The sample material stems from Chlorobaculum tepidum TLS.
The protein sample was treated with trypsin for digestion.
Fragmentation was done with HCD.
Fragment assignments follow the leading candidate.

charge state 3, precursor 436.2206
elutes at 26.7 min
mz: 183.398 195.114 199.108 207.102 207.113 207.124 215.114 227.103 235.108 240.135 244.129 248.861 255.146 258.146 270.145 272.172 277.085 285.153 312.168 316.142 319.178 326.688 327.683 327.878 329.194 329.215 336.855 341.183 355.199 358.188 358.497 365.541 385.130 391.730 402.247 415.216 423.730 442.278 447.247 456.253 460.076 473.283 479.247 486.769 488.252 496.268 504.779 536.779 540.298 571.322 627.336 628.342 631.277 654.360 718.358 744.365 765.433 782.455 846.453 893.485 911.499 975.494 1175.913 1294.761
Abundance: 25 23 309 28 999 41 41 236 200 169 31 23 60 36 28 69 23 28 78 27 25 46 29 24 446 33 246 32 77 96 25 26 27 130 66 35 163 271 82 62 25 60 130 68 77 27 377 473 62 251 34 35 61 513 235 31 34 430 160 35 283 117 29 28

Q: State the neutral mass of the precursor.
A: Multiplying (m/z − 1.00728) by 3 gives a neutral mass of 1305.640 Da.

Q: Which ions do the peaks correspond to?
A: y2 +PR (272.172) | y3 +G (329.194) | y4 +L (442.278) | y5 +E (571.322) | y6 +M[Oxidation] (718.358) | y7 +K (846.453) | y7^2 (423.730) | y8 +E (975.494) | y8^2 (488.252) | y9^2 +P (536.779) | y9^3 (358.188) | b2 +YA (235.108) | y2-17 (255.146) | y3-17 (312.168) | y6-64 (654.360) | y7-64 (782.455) | y7-64^2 (391.730) | y7-17^2 (415.216) | y8-64 (911.499) | y8-64^2 (456.253) | y8-18^2 (479.247) | y9-64^2 (504.779) | a2 (207.113) | internal PE-28 (199.108) | internal PE (227.103) | internal EK-18 (240.135) | internal EK (258.146) | internal M[Oxidation]E (277.085) | internal PEK (355.199) | internal PEKM[Oxidation]E (631.277) | internal PEKM[Oxidation]EL (744.365)

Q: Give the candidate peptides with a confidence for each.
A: YAPEKM[Oxidation]ELGPR - 0.99